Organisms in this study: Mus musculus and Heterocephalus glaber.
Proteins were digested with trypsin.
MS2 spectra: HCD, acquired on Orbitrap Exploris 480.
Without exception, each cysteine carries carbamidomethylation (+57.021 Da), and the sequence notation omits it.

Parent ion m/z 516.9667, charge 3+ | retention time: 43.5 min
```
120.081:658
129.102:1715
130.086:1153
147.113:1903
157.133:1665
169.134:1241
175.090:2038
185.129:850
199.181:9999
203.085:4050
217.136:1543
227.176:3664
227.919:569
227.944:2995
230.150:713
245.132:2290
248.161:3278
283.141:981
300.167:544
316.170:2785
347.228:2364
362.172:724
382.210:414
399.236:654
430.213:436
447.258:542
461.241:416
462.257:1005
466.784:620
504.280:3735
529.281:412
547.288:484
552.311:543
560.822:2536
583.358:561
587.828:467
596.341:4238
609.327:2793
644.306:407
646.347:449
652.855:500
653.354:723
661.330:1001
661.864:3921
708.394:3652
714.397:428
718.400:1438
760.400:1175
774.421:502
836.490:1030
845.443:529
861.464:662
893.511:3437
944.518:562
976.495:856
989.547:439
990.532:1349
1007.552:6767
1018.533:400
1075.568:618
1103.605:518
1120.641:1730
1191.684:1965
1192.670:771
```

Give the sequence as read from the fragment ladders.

The precursor m/z of 516.9667 at charge 3+ translates to a neutral mass of 1547.878 Da.

Reading the y ions from the C-terminus, with water plus a proton (19.018) as the start:
y1 147.113: +128.095 = K
y2 248.161: +101.048 = T
y3 347.228: +99.067 = V
y4 462.257: +115.029 = D
y5 609.327: +147.070 = F
y6 708.394: +99.067 = V
y7 836.490: +128.096 = K
y8 893.511: +57.021 = G
y9 1007.552: +114.041 = N
y10 1120.641: +113.089 = L/I
y11 1191.684: +71.043 = A
Step from the final y ion to the whole peptide (MH+): 357.20 = an unassigned stretch

Sequence with mass gaps: <357.20>ALNGKVFDVTK. I and L are not distinguished.

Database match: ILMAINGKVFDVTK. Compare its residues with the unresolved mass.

Gap 357.20 -> ILM (357.209)
Peptide mass: 1547.875 Da (calculated).

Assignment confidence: near certain
Fragment ions: 120.081 immonium F; 129.102 y1-H2O; 130.086 y1-NH3; 147.113 y1; 157.133 AI-CO internal; 175.090 MA-CO internal; 185.129 AI internal; 199.181 a2; 203.085 MA internal; 217.136 LM-CO internal; 227.176 b2; 230.150 y2-H2O; 245.132 LM internal; 248.161 y2; 300.167 NGK internal; 316.170 LMA internal; 347.228 y3; 362.172 VFD internal; 399.236 NGKV internal; 430.213 MAIN internal; 447.258 y8^2; 461.241 VFDV internal; 462.257 y4; 504.280 y9^2; 552.311 y10-NH3^2; 560.822 y10^2; 587.828 y11-NH3^2; 596.341 y11^2; 609.327 y5; 652.855 y12-H2O^2; 653.354 y12-NH3^2; 661.864 y12^2; 708.394 y6; 718.400 y13^2; 836.490 y7; 893.511 y8; 989.547 y9-H2O; 990.532 y9-NH3; 1007.552 y9; 1103.605 y10-NH3; 1120.641 y10; 1191.684 y11